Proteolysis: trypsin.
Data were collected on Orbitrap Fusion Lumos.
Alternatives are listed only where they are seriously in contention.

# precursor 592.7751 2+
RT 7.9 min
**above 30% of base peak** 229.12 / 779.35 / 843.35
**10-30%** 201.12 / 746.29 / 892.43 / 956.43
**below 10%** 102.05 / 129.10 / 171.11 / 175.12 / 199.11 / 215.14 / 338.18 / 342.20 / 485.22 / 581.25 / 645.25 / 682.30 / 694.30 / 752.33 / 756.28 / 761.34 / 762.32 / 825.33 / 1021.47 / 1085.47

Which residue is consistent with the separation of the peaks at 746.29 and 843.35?
The spacing comes out at 97.06. That corresponds to proline (P), residue mass 97.05.

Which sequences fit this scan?
VELPTC[Carbamidomethyl]M[Oxidation]YR (prob. 0.99)

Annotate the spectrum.
175.12 y1, 338.18 y2, 485.22 y3, 645.25 y4, 746.29 y5, 843.35 y6, 956.43 y7, 1085.47 y8, 229.12 b2, 342.20 b3, 581.25 y4-CH4SO, 682.30 y5-CH4SO, 779.35 y6-CH4SO, 825.33 y6-H2O, 892.43 y7-CH4SO, 1021.47 y8-CH4SO, 201.12 a2, 171.11 int. PT-CO, 199.11 int. PT, 102.05 Imm-E

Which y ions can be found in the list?
y1, y2, y3, y4, y5, y6, y7 and y8.

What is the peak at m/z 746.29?
For m/z 746.29, the assignment is y5: the last 5 residues (TCMYR), charge 1+.

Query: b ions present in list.
b2 and b3.

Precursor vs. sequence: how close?
The expected m/z is 592.7756, making the error -0.8 ppm.